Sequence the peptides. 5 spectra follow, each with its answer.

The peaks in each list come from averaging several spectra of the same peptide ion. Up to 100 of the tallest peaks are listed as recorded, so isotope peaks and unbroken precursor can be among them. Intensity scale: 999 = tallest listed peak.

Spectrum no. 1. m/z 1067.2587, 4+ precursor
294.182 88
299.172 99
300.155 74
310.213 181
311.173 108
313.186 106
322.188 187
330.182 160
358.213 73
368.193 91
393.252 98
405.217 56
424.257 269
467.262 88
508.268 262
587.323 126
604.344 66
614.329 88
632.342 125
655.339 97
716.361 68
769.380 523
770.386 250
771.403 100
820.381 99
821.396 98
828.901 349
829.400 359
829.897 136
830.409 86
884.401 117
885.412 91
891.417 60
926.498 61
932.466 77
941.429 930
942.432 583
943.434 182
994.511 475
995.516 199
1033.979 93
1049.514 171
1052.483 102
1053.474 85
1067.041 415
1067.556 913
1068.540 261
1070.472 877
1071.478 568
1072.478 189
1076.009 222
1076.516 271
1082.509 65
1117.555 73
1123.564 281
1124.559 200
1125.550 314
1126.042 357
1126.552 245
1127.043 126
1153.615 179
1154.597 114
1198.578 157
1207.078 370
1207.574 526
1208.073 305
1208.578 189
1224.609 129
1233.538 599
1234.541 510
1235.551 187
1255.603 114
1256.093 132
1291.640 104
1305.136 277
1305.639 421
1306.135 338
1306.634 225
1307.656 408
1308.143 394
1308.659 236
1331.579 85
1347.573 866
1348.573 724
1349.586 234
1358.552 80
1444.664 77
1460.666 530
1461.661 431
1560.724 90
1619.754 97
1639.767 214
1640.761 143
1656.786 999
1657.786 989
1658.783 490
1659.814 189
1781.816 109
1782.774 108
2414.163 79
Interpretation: FSLGAGVGVVEHPYKDYDTDVYPVPVIN[+0.9840]YEGDNFWFR, confident, 99%
Peak labels: 294.182 internal-PVP; 299.172 internal-LGAG; 310.213 internal-PVI; 313.186 internal-GVGV; 322.188 y2; 330.182 b3-H2O; 393.252 internal-PVPV; 405.217 b4; 508.268 y3; 604.344 a7; 614.329 b7-H2O; 632.342 b7; 655.339 y4; 769.380 y5; 770.386 y5 M+1; 771.403 b15++; 884.401 y6; 885.412 y6 M+1; 941.429 y7; 942.432 y7 M+1; 943.434 y7 M+2; 1049.514 y17-H2O++; 1070.472 y8; 1071.478 y8 M+1; 1072.478 y8 M+2; 1076.009 b20++; 1076.516 b20++ M+1; 1125.550 b21++; 1126.042 b21++ M+1; 1126.552 b21++ M+2; 1127.043 b21++ M+3; 1153.615 b12; 1207.078 b22++; 1207.574 b22++ M+1; 1208.073 b22++ M+2; 1208.578 b22++ M+3; 1233.538 y9; 1234.541 y9 M+1; 1235.551 y9 M+2; 1255.603 b23++; 1256.093 b23++ M+1; 1305.136 b24++; 1305.639 b24++ M+1; 1306.135 b24++ M+2; 1306.634 b24++ M+3; 1560.724 y12

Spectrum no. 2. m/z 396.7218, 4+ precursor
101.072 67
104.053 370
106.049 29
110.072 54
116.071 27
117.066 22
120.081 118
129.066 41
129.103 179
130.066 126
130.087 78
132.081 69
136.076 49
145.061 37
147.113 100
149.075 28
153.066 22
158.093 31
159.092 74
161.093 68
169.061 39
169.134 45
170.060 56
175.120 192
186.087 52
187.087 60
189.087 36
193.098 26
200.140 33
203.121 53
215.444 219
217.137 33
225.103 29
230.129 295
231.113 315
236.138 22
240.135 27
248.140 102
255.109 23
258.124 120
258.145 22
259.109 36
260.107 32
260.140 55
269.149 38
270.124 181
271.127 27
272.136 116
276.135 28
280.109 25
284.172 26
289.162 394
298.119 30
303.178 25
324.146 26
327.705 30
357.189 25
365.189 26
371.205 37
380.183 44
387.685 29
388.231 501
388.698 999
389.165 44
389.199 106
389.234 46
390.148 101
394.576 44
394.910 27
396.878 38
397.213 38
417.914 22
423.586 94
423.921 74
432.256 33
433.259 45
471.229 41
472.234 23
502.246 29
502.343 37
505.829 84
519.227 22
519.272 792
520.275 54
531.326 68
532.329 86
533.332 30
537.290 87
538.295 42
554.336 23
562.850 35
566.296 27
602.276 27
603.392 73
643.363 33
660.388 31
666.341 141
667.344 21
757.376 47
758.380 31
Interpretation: EWSGNGKRPLALQK, fairly confident, 90%
Peak labels: 101.072 immonium Q; 129.103 y1-H2O; 130.087 y1-NH3; 147.113 y1; 159.092 immonium W; 258.145 y2-NH3; 298.119 b2-H2O; 394.576 y11+++; 394.910 y11+++ M+1; 423.586 y12+++; 423.921 y12+++ M+1; 505.829 y9++; 554.336 y10-NH3++; 562.850 y10++

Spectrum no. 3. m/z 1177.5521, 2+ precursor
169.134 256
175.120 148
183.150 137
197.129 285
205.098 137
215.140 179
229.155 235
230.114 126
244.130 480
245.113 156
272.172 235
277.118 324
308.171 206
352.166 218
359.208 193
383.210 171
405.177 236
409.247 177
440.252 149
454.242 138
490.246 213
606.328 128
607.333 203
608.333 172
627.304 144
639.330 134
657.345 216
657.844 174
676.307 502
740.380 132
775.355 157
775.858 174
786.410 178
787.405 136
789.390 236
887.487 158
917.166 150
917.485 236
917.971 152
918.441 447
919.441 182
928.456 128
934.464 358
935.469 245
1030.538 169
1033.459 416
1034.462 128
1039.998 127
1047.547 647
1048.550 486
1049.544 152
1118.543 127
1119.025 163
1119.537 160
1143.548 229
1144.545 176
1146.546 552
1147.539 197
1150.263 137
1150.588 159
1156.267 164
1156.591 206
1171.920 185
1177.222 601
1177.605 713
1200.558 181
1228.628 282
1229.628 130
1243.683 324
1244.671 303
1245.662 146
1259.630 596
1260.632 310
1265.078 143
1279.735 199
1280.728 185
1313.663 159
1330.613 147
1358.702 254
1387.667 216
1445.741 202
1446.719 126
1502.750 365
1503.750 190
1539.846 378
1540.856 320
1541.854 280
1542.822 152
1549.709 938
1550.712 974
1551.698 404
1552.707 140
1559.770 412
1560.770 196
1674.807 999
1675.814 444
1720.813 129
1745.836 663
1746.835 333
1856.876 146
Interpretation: GFFEQAN[+0.9840]GGSVLLDEIGEMSPR, confident, 99%
Peak labels: 175.120 y1; 205.098 b2; 244.130 internal-GSV; 272.172 y2; 352.166 b3; 359.208 y3; 405.177 internal-FEQ; 490.246 y4; 676.307 y6; 789.390 y7; 918.441 y8; 919.441 y8 M+1; 928.456 y18-H2O++; 1033.459 y9; 1034.462 y9 M+1; 1146.546 y10; 1147.539 y10 M+1; 1259.630 y11; 1260.632 y11 M+1; 1358.702 y12; 1445.741 y13; 1502.750 y14; 1503.750 y14 M+1; 1559.770 y15; 1560.770 y15 M+1; 1674.807 y16; 1675.814 y16 M+1; 1745.836 y17; 1746.835 y17 M+1; 1856.876 y18-NH3

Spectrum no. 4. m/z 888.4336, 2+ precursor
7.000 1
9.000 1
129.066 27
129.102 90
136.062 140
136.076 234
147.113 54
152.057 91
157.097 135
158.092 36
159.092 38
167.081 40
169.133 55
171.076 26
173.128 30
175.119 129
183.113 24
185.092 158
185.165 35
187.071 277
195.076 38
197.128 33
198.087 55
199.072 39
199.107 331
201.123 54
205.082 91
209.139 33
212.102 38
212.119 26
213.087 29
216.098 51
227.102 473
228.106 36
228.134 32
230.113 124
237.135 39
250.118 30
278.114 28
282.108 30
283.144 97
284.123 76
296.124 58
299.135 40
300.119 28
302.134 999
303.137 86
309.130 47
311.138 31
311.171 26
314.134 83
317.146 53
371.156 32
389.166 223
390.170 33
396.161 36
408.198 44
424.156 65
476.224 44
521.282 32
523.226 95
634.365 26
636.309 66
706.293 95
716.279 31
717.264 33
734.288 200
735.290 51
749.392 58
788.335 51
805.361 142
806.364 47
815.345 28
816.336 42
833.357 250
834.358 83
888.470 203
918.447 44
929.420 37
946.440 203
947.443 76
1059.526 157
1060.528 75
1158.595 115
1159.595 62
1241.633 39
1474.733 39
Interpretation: FYN[+0.9840]GNHVILVTQSPEG, fairly confident, 85%; FYNGN[+0.9840]HVILVTQSPEG, doubtful, 15%
Peak labels for the first candidate: 136.076 immonium Y; 157.097 internal-SP-CO; 167.081 internal-SP-H2O; 173.128 internal-VT-CO; 183.113 internal-VT-H2O; 185.092 internal-SP; 187.071 y2-H2O; 198.087 internal-QS-H2O; 199.107 internal-PE-CO; 201.123 internal-VT; 205.082 y2; 209.139 internal-HV-CO; 212.102 internal-TQ-H2O; 216.098 internal-QS; 227.102 internal-PE; 228.106 internal-PE M+1; 230.113 internal-TQ; 237.135 internal-HV; 283.144 a2; 284.123 y3-H2O; 296.124 internal-SPE-H2O; 299.135 internal-TQS-H2O; 302.134 y3; 303.137 y3 M+1; 309.130 internal-GNH; 311.138 b2; 314.134 internal-SPE; 317.146 internal-TQS; 371.156 y4-H2O; 389.166 y4; 390.170 y4 M+1; 408.198 internal-GNHV; 424.156 internal-N[+0.9840]GNH; 706.293 a6; 716.279 b6-H2O; 717.264 b6-NH3; 734.288 b6; 735.290 b6 M+1; 805.361 a7; 806.364 a7 M+1; 815.345 b7-H2O; 816.336 b7-NH3; 833.357 b7; 834.358 b7 M+1; 918.447 a8; 929.420 b8-NH3; 946.440 b8; 947.443 b8 M+1; 1059.526 b9; 1060.528 b9 M+1; 1158.595 b10; 1159.595 b10 M+1; 1241.633 b11-H2O; 1474.733 b13

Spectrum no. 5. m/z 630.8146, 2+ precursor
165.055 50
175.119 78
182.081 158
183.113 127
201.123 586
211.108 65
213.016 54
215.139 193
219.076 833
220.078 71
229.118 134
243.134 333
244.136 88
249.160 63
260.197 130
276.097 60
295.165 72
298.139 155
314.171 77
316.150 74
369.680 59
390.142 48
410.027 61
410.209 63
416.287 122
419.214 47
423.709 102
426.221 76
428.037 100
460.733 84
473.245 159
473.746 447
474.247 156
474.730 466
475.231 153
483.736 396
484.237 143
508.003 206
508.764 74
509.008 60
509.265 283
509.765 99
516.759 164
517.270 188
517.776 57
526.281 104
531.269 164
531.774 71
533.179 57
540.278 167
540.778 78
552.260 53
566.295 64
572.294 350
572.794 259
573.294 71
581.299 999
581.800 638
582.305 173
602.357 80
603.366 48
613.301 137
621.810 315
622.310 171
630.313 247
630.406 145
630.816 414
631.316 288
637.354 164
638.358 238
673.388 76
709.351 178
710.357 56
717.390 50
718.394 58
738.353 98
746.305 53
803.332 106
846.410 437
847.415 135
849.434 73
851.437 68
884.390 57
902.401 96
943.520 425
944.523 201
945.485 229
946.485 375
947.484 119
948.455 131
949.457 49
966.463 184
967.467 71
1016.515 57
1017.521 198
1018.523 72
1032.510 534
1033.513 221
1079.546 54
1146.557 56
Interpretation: EVSVHREEIY, confident, 99%
Peak labels: 182.081 y1; 201.123 a2; 211.108 b2-H2O; 229.118 b2; 295.165 y2; 298.139 b3-H2O; 316.150 b3; 410.209 b7-H2O++; 419.214 b7++; 423.709 y6++; 473.245 y7++; 474.730 b8-H2O++; 475.231 b8-H2O++ M+1; 483.736 b8++; 484.237 b8++ M+1; 516.759 y8++; 531.269 b9-H2O++; 531.774 b9-H2O++ M+1; 540.278 b9++; 540.778 b9++ M+1; 552.260 internal-HREE; 566.295 y9++; 621.810 prec-H2O++; 622.310 prec-H2O++ M+1; 630.816 prec++; 631.316 prec++ M+1; 709.351 y5; 710.357 y5 M+1; 846.410 y6; 847.415 y6 M+1; 945.485 y7; 948.455 b8-H2O; 949.457 b8-H2O M+1; 966.463 b8; 967.467 b8 M+1; 1032.510 y8; 1033.513 y8 M+1; 1079.546 b9

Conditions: The sample was prepared from Escherichia coli. Frag. method: HCD.